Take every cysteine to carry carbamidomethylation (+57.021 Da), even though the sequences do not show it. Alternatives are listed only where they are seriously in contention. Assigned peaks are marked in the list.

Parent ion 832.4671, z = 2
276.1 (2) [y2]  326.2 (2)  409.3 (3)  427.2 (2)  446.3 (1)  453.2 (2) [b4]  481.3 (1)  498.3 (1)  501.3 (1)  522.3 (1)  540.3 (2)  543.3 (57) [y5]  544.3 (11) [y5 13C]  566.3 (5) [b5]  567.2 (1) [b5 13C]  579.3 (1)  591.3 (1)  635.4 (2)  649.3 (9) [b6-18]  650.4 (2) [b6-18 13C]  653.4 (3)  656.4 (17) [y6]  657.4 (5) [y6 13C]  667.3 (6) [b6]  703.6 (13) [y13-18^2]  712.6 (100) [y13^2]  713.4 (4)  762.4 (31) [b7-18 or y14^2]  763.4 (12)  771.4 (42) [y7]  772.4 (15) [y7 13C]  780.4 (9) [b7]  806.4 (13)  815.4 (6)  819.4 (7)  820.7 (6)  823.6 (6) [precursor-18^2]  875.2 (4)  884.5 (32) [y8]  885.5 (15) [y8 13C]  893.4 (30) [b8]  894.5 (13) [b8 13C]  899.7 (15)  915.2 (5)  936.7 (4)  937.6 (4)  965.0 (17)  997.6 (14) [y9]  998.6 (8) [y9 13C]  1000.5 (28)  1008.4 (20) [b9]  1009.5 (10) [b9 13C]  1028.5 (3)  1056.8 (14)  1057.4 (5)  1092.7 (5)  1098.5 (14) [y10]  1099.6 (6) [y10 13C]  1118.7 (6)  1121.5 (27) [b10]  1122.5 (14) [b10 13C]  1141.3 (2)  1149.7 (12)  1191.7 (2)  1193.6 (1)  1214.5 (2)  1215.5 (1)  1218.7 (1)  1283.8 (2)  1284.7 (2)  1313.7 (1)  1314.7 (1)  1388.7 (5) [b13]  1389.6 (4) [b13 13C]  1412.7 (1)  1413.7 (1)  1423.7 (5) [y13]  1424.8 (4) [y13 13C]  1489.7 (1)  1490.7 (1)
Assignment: (+26)-DVPDLTLIDLPGITR
Est. probability: 85%
Modified residues: an acetaldehyde adduct on the N-terminus
Calculated monoisotopic mass: 1662.9192 Da
Precursor error: +0.2 ppm
Intensity explained: 72%
Cleavages seen: 9 of 14
Species: Homo sapiens
Neutral mass: 1662.920 Da

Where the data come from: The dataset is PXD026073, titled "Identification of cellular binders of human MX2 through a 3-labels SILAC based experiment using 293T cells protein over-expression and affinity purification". In terms of species, the sample is from Homo sapiens. Experimental condition: strain: 293T; material: cell lysate; extract: streptavidin affinity purification. Digestion was done with trypsin. Spectra from LTQ Orbitrap Velos. The fragment scans are low resolution (about ±0.5 m/z).